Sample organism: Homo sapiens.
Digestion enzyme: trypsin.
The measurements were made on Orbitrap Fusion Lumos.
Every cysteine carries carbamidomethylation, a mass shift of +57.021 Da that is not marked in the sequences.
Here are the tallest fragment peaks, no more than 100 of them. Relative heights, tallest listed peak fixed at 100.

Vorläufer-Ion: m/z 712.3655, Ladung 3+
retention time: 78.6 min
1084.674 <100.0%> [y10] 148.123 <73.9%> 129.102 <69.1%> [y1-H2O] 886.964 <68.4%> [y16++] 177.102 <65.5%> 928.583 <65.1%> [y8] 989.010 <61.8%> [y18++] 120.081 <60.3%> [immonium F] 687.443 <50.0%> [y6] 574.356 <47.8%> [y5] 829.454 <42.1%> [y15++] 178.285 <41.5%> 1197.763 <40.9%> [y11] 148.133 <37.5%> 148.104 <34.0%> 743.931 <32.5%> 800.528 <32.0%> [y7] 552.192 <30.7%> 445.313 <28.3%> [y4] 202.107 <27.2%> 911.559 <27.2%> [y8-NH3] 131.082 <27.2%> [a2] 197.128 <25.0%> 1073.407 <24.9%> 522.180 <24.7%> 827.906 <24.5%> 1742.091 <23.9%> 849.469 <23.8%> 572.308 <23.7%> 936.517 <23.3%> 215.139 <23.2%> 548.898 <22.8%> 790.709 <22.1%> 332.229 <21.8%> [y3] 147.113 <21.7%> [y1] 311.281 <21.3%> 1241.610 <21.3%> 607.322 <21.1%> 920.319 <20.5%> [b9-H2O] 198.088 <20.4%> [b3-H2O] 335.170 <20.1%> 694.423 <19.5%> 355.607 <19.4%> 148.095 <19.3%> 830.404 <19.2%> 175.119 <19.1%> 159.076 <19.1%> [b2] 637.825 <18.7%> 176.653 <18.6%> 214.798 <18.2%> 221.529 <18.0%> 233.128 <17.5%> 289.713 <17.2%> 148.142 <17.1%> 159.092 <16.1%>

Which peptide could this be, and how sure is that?
GTGFDGDQCLGVQLLELGKK
Confidence: firm, 99%

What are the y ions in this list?
y1, y3, y4, y5, y6, y7, y8, y10, y11, y15, y16 and y18.